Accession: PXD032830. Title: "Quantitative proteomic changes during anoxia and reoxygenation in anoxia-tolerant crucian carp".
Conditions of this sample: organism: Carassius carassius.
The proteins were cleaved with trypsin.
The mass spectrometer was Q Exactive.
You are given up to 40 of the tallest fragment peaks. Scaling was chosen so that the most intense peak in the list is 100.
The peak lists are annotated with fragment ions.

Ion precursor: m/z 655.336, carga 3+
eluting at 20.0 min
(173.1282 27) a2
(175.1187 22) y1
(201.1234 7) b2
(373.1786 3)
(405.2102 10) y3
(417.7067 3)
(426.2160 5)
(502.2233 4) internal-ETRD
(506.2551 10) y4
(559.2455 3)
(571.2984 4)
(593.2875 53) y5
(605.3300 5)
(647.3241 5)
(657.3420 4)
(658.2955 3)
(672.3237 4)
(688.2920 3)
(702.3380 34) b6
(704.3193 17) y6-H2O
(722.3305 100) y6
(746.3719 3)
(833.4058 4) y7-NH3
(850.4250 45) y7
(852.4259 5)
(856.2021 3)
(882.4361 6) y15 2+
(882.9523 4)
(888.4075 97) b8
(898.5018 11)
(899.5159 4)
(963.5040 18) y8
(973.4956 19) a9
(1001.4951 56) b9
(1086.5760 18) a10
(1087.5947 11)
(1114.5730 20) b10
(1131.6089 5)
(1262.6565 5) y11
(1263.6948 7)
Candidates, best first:
* TVETRDGEIIKESTTER	99%
Mods: none
Molecular formula: C80H138N24O33
Calculated mass: 1962.9858 Da
Explained intensity: 86%
Cleavages seen: 10 of 16
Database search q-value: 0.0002
Neutral mass: 1962.986 Da